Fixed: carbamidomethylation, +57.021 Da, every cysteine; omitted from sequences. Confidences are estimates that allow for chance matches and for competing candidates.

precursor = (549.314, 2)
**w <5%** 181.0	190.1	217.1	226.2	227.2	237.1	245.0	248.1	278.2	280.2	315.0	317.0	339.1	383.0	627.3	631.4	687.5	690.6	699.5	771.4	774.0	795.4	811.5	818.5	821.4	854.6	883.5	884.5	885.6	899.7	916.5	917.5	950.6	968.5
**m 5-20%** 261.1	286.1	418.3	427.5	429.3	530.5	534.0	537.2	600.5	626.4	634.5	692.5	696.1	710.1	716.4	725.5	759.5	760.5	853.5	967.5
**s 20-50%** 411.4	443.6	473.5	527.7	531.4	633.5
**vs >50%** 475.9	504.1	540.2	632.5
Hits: {"FPQVQAFVR[Label:13C(6)]": "99%"}
Chemical formula: C46[13C]6H78N14O12 | Monoisotopic mass: 1096.6125 Da | Backbone bonds with an ion: 7 of 8 | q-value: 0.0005 | Observed mass: 1096.613 Da
Peak identities: 540.2 (precursor-H2O++) | 475.9 (y8++) | 626.4 (y5+) | 725.5 (y6+) | 853.5 (y7+) | 427.5 (y3+ or y7++) | 600.5 (b5+) | 181.0 (y1+) | 627.3 (y5+ iso1) | 854.6 (y7+ iso1) | 217.1 (a2+) | 227.2 (b2-H2O+) | 917.5 (b8+) | 280.2 (y2+) | 818.5 (b7+) | 899.7 (b8-H2O+) | 950.6 (y8+)

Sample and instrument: Organism(s): Homo sapiens. Enzyme used for proteolysis: trypsin. Instrument: LTQ Orbitrap Elite. The fragment scans are low resolution (about ±0.5 m/z).